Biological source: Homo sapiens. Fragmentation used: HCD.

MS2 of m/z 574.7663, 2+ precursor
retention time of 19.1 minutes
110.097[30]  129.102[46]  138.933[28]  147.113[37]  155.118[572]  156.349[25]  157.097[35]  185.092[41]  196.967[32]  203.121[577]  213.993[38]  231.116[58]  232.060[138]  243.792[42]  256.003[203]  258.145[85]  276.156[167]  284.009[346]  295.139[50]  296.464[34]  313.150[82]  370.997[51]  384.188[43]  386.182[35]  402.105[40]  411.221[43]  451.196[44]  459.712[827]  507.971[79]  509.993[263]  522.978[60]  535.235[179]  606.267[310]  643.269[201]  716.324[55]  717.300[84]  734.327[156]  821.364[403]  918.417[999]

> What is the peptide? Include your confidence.
VMPSQAGSDEK (confidence 0.99)

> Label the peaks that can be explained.
129.102 y1-H2O, 147.113 y1, 157.097 int PS-CO, 185.092 int PS, 203.121 a2, 231.116 b2, 258.145 y2-H2O, 276.156 y2, 295.139 int PSQ-H2O, 313.150 int PSQ, 384.188 int PSQA, 451.196 y9-NH3^2, 459.712 y9^2, 535.235 y5, 606.267 y6, 716.324 y7-H2O, 717.300 y7-NH3, 734.327 y7, 821.364 y8, 918.417 y9

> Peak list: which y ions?
y1, y2, y5, y6, y7, y8 and y9.

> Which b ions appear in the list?
b2.